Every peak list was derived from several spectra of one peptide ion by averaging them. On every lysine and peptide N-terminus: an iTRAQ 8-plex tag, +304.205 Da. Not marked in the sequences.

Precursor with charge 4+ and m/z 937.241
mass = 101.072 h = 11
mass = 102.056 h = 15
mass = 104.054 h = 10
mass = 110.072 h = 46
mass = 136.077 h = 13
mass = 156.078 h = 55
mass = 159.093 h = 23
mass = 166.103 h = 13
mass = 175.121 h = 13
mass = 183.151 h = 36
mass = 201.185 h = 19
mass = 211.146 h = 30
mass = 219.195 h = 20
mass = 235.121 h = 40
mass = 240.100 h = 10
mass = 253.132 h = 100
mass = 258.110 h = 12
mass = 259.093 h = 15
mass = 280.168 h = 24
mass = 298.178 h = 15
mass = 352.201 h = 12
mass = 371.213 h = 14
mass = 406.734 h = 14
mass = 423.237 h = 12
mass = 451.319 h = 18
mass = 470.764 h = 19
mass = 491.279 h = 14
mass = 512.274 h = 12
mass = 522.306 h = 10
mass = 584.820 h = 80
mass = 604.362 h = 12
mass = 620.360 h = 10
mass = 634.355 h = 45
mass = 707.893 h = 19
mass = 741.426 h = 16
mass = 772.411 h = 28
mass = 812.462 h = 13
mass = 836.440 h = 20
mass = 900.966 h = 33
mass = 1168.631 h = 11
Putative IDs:
* GEIHAAGLDVFEQEPLSVDSPLLSMANVVAVPH, 0.99
PTMs: only the fixed ones; Chemical formula: C160[13C]7H265N42[15N]O52S; Theoretical neutral mass: 3744.9340 Da; Species: Escherichia coli
Annotation: 156.078 = y1 +H, 253.132 = y2 +P, 352.201 = y3 +V, 423.237 = y4 +A, 522.306 = y5 +V, 491.279 = b2 +GE, 604.362 = b3 +I, 741.426 = b4 +H, 371.213 = b4^2, 812.462 = b5 +A, 406.734 = b5^2, 470.764 = b7^2 +AG, 1168.631 = b9 +LD, 584.820 = b9^2, 634.355 = b10^2 +V, 707.893 = b11^2 +F, 772.411 = b12^2 +E, 836.440 = b13^2 +Q, 900.966 = b14^2 +E, 235.121 = y2-H2O, 183.151 = PL-CO internal, 211.146 = PL internal, 240.100 = EQ-H2O internal, 258.110 = EQ internal, 280.168 = PLS-H2O internal, 298.178 = PLS internal, 512.274 = PLSVD internal, 101.072 = immonium Q, 102.056 = immonium E, 104.054 = immonium M, 110.072 = immonium H

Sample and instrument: Sample origin: Escherichia coli. Fragmentation | HCD.